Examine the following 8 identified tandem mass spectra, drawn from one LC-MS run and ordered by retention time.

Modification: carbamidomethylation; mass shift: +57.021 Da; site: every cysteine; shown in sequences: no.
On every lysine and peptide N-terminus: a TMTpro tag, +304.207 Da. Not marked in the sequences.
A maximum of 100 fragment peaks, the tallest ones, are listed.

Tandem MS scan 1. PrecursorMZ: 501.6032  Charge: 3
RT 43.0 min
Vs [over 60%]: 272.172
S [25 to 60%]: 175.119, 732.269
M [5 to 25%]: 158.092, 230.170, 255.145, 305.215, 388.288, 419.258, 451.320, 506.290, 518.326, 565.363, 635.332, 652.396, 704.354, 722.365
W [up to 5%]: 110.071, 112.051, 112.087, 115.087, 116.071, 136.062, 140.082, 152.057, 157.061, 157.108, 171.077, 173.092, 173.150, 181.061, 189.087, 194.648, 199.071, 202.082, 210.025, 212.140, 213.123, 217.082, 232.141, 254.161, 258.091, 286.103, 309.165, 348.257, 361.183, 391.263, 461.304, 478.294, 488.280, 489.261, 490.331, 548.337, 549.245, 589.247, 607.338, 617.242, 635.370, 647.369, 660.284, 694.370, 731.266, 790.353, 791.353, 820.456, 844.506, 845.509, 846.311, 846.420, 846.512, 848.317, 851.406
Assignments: {"y1": 451.32, "y2": 565.36, "y3": 652.40, "b1": 419.26, "b2": 506.29, "b3": 635.33, "b4": 722.37, "b5": 851.41, "y2-NH3": 548.34, "y3-NH3": 635.37, "b2-H2O": 488.28, "b2-NH3": 489.26, "b4-H2O": 704.35, "a1": 391.26, "a2": 478.29, "a3": 607.34, "a4": 694.37, "cleaved tag": 305.22}
Match: NSESESNK (0.99)
Monoisotopic mass: 1501.7869 Da
Source protein: Nuclear pore complex protein Nup50 (NUP50, Q9UKX7)
Protein's organism: Homo sapiens

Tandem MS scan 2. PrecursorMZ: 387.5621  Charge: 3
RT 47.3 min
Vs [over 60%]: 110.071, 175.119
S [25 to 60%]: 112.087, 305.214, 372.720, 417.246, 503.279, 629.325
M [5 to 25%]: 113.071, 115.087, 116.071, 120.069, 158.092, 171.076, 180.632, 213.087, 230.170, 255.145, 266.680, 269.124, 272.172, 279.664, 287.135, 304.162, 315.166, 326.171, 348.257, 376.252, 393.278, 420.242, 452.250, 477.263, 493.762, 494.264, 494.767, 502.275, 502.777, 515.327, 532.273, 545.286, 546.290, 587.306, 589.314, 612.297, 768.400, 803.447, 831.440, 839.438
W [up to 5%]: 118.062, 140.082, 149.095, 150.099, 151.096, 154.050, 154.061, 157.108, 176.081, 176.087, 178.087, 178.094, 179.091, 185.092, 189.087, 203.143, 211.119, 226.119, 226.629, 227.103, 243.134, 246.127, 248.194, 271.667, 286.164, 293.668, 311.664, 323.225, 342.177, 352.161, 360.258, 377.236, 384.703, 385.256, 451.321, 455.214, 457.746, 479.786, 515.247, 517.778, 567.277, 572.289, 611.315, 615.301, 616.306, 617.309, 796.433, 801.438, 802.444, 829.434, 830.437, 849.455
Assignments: {"y1": 175.12, "y2": 304.16, "y3": 417.25, "y4": 532.27, "y4 3+": 178.09, "y5": 629.33, "y5 2+": 315.17, "b1": 376.25, "b2 2+": 266.68, "b4 2+": 372.72, "y1-H2O": 157.11, "y1-NH3": 158.09, "y2-NH3": 287.14, "y4-NH3": 515.25, "y5-H2O": 611.32, "y5-NH3": 612.30, "y6-NH3": 768.40, "y6-NH3 2+": 384.70, "b2-NH3": 515.33, "a1": 348.26, "PDL internal": 326.17, "PDLE internal": 455.21, "R-NH3 immonium": 112.09, "cleaved tag": 305.21}
Match: ARPDLER (0.99)
Monoisotopic mass: 1159.6634 Da
Source protein: Sterile alpha motif domain-containing protein 1 (SAMD1, Q6SPF0)
Protein's organism: Homo sapiens

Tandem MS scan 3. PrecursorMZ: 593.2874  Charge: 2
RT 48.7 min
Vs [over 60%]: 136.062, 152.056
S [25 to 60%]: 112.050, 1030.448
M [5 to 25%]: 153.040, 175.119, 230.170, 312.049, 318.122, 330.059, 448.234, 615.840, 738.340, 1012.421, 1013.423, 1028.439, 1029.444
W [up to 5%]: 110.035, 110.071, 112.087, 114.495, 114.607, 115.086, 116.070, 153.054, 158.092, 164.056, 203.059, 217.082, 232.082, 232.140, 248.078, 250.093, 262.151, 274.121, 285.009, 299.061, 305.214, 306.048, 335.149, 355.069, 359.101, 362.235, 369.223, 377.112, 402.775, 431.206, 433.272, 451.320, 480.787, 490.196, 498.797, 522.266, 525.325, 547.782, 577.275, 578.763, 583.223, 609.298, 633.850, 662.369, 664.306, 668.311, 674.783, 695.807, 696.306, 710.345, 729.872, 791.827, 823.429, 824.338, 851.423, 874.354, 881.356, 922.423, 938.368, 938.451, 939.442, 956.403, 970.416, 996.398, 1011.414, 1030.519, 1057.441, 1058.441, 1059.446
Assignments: {"y1": 175.12, "y2": 335.15, "y3": 448.23, "y4": 577.28, "y5": 664.31, "y6": 824.34, "b1": 362.24, "b2": 522.27, "b3": 609.30, "b4": 738.34, "b5": 851.42, "y1-NH3": 158.09, "y2-NH3": 318.12, "y3-NH3": 431.21, "a4": 710.35, "a5": 823.43, "R-NH3 immonium": 112.09, "cleaved tag": 305.21}
Match: GCSELCR (0.90)
Monoisotopic mass: 1184.5603 Da
Source protein: Signal-induced proliferation-associated 1-like protein 2 (SIPA1L2, Q9P2F8)
Protein's organism: Homo sapiens

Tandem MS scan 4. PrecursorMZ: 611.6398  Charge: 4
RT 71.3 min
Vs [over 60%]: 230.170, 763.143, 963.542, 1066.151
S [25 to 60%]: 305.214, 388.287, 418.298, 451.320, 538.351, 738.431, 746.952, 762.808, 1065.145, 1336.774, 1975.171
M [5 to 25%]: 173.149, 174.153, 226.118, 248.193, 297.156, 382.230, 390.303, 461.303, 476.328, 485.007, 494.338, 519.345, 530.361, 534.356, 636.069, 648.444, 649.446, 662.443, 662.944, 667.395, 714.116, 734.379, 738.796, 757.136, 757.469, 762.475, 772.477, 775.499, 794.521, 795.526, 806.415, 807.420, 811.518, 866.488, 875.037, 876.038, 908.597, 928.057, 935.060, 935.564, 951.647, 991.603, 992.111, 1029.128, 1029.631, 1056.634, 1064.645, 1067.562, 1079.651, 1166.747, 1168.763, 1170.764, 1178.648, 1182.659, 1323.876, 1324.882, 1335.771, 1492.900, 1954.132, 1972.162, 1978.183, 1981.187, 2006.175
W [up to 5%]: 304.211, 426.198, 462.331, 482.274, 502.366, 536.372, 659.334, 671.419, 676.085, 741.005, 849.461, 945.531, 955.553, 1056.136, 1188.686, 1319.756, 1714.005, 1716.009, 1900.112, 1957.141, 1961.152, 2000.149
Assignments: {"y1": 451.32, "y2": 538.35, "y3": 667.40, "y4": 738.43, "y5": 866.49, "y6": 963.54, "y6 2+": 482.27, "y8": 1492.90, "y8 2+": 746.95, "y10 3+": 676.09, "b1": 418.30, "b2": 519.35, "b3": 951.65, "b3 2+": 476.33, "b5 2+": 741.01, "b5 3+": 494.34, "b9 3+": 636.07, "y5-NH3": 849.46, "y6-H2O": 945.53, "a1": 390.30, "PQA internal": 297.16, "PQAE internal": 426.20, "PKPQAE internal": 955.55, "cleaved tag": 305.21}
Match: LTKPKPQAESK (0.99)
Monoisotopic mass: 2442.5316 Da
Source protein: Pleiotrophin (PTN, P21246)
Protein's organism: Homo sapiens

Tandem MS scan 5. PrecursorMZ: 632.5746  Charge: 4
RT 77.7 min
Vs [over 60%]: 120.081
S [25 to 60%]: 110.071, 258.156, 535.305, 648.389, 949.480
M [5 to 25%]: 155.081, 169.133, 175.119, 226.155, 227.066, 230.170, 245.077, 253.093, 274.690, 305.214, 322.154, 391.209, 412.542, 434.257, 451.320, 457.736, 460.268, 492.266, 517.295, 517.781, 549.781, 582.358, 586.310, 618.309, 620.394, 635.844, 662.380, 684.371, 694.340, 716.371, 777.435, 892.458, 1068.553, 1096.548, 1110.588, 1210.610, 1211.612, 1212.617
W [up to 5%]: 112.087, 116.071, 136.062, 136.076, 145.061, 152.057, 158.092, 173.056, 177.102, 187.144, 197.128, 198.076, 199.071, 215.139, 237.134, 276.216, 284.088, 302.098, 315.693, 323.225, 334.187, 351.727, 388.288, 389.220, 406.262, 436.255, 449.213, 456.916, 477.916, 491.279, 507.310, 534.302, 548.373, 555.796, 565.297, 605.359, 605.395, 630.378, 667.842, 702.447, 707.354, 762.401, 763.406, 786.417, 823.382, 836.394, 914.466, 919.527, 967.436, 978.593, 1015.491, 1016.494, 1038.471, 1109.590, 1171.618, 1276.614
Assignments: {"y1": 175.12, "y2": 322.15, "y6 2+": 492.27, "y7 2+": 549.78, "y8 2+": 618.31, "y8 3+": 412.54, "y9 2+": 667.84, "y10 2+": 716.37, "y10 3+": 477.92, "b1": 434.26, "b2": 535.31, "b3": 648.39, "b4": 777.44, "b5": 892.46, "b6": 949.48, "b7": 1096.55, "y1-NH3": 158.09, "y2-CH4SO": 258.16, "y6-CH4SO": 919.53, "y6-CH4SO 2+": 460.27, "y7-CH4SO 2+": 517.78, "y8-CH4SO": 1171.62, "y8-CH4SO 2+": 586.31, "y9-CH4SO 2+": 635.84, "y10-CH4SO 2+": 684.37, "b2-H2O": 517.30, "b3-H2O": 630.38, "a1": 406.26, "a2": 507.31, "a3": 620.39, "a7": 1068.55, "DG-CO internal": 145.06, "PV-CO internal": 169.13, "DG internal": 173.06, "TL-CO internal": 187.14, "PV internal": 197.13, "TL internal": 215.14, "ED-H2O internal": 227.07, "VH internal": 237.13, "ED internal": 245.08, "HD internal": 253.09, "EDG-H2O internal": 284.09, "EDG internal": 302.10, "PVH internal": 334.19, "PVHD internal": 449.21, "DGK internal": 605.36, "DGKG internal": 662.38, "H immonium": 110.07, "R-NH3 immonium": 112.09, "F immonium": 120.08, "cleaved tag": 305.21}
Match: ETLEDGFPVHDGKGDM(+15.99)R (0.99)
Monoisotopic mass: 2526.2670 Da
Source protein: Heme oxygenase 2 (HMOX2, P30519)
Protein's organism: Homo sapiens

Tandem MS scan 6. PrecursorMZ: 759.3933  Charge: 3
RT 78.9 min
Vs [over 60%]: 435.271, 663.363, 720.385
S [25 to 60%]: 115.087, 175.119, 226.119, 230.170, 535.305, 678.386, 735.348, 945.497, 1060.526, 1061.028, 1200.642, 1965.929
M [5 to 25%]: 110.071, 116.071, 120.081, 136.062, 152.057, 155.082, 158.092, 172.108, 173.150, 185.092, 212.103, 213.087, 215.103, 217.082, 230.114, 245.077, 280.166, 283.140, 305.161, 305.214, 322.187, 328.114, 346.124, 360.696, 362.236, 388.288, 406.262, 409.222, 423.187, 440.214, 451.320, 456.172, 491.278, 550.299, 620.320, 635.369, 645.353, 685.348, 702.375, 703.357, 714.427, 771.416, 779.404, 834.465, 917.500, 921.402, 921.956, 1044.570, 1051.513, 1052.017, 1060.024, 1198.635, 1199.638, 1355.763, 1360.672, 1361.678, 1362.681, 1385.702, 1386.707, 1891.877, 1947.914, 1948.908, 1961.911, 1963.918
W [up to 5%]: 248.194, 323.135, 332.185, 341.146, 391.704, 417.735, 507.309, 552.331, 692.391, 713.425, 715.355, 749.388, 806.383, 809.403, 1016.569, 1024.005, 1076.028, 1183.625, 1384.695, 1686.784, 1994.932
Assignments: {"y1": 175.12, "y2": 322.19, "y3": 435.27, "y4": 550.30, "y6": 779.40, "y9": 1355.76, "y9 2+": 678.39, "y11 2+": 771.42, "b1": 362.24, "b2": 491.28, "b3": 620.32, "b4": 735.35, "b5": 806.38, "b9 2+": 749.39, "y1-NH3": 158.09, "y2-NH3": 305.16, "DGSK internal": 692.39, "F immonium": 120.08, "cleaved tag": 305.21}
Match: GEEDADGSKTQDLFR (0.99)
Monoisotopic mass: 2275.1577 Da
Source protein: Eukaryotic translation initiation factor 4 gamma 1 (EIF4G1, Q04637)
Protein's organism: Homo sapiens

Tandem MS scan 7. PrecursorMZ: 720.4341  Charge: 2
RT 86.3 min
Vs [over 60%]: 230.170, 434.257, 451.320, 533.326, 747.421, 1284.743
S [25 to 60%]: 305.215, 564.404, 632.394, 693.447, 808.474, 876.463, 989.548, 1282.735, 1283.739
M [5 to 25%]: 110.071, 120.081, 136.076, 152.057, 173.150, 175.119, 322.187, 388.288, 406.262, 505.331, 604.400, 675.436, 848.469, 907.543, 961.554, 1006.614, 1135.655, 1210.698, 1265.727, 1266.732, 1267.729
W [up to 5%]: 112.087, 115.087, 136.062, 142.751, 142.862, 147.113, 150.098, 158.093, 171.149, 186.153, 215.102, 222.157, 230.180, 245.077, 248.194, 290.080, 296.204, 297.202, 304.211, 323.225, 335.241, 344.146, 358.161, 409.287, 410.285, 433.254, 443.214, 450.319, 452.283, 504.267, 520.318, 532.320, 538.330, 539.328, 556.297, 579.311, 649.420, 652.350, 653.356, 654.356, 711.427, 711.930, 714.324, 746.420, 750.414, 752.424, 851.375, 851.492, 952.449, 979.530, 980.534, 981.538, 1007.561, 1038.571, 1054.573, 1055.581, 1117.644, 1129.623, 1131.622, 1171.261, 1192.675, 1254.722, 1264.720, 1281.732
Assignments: {"y1": 451.32, "y2": 564.40, "y3": 693.45, "y4": 808.47, "y5": 907.54, "y6": 1006.61, "b1": 434.26, "b2": 533.33, "b3": 632.39, "b4": 747.42, "b5": 876.46, "b6": 989.55, "y3-H2O": 675.44, "a1": 406.26, "a2": 505.33, "a3": 604.40, "a5": 848.47, "a6": 961.55, "precursor-H2O 2+": 711.43, "VD internal": 215.10, "DE internal": 245.08, "VDE internal": 344.15, "DEL internal": 358.16, "VVDE internal": 443.21, "cleaved tag": 305.22, "precursor-H2O 2+ M+1": 711.93}
Match: EVVDELK (0.99)
Monoisotopic mass: 1438.8528 Da
Source protein: EPM2A-interacting protein 1 (EPM2AIP1, Q7L775)
Protein's organism: Homo sapiens

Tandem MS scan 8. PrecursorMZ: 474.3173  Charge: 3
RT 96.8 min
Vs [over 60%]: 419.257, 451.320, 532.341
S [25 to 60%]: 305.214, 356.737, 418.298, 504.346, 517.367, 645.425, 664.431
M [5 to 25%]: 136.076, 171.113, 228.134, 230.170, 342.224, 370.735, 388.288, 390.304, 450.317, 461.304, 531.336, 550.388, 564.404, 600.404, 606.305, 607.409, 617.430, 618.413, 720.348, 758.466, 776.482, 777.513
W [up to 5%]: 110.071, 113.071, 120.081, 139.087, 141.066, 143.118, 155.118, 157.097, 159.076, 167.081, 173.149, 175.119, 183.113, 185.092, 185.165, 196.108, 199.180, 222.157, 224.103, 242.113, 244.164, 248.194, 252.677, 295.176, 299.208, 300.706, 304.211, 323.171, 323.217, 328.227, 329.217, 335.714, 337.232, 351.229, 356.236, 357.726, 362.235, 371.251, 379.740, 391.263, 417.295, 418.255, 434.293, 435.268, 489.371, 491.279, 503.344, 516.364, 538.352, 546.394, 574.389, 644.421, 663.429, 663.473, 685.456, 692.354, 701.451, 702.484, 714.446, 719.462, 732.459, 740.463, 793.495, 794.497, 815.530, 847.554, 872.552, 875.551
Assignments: {"y1": 451.32, "y2": 550.39, "y3": 663.47, "b3": 600.40, "b5": 758.47, "y1-NH3": 434.29, "b5-H2O": 740.46, "cleaved tag": 305.21}
Match: VPVGTLVK (0.90)
Monoisotopic mass: 1419.9310 Da
Source protein: Mitochondrial ribosome-associated GTPase 2 (MTG2, Q9H4K7)
Protein's organism: Homo sapiens

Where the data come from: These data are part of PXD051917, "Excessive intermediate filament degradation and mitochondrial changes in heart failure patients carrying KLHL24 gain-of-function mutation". The sample was prepared from Homo sapiens. The proteins were cleaved with trypsin. Spectra were recorded on Orbitrap Exploris 480 using HCD fragmentation.